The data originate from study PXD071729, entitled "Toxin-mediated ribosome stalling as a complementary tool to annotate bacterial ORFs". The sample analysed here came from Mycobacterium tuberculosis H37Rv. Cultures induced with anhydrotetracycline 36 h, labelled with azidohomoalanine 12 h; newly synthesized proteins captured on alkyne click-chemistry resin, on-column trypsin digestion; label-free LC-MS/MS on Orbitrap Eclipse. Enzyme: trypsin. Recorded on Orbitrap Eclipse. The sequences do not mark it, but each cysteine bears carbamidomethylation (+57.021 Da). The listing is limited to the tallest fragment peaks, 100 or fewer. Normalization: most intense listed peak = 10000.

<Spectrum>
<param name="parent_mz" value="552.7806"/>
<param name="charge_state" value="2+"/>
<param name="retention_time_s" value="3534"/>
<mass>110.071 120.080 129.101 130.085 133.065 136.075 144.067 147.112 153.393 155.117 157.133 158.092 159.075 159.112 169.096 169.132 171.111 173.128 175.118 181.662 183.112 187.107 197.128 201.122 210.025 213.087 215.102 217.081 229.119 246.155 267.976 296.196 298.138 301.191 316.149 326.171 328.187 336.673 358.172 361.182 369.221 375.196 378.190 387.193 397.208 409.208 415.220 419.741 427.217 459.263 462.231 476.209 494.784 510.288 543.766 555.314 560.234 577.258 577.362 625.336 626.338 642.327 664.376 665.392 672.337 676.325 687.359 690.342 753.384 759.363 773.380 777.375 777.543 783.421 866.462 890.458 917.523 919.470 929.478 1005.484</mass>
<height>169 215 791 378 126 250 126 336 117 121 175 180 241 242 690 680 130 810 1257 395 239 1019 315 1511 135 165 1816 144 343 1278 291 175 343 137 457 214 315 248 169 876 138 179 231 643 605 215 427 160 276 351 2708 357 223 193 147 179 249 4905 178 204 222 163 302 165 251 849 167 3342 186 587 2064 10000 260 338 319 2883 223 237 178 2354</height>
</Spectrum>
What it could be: {"VDISLDSEAR": "secure"}
Formula: C45H77N13O19 | Calculated mass: 1103.5459 Da | Error: +0.7 ppm | Explained intensity: 70% | Backbone bonds with an ion: 9 of 9 | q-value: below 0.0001 | From protein: Glutaredoxin-like protein NrdH (nrdH, I6YB06) | Taxon: Mycobacterium tuberculosis | Observed mass: 1103.547 Da
Identified fragments: 158.09 y1-NH3; 173.13 internal IS-CO; 175.12 y1; 183.11 internal IS-H2O; 187.11 a2; 201.12 internal IS; 215.10 b2; 217.08 internal SE; 246.16 y2; 298.14 internal DIS-H2O; 316.15 internal DIS; 328.19 b3; 336.67 y6-H2O^2; 358.17 y3-NH3; 375.20 y3; 397.21 b4-H2O; 415.22 b4; 462.23 y4; 510.29 b5-H2O; 560.23 y5-NH3; 577.26 y5; 672.34 y6-H2O; 690.34 y6; 759.36 y7-H2O; 777.38 y7; 890.46 y8; 1005.48 y9
Likely co-fragmented peptide: IDTKPDLTPVTDADR [z=3] - 229.12 b2; 361.18 y3; 476.21 y4; 555.31 b5; 676.33 y6; 773.38 y7; 783.42 b7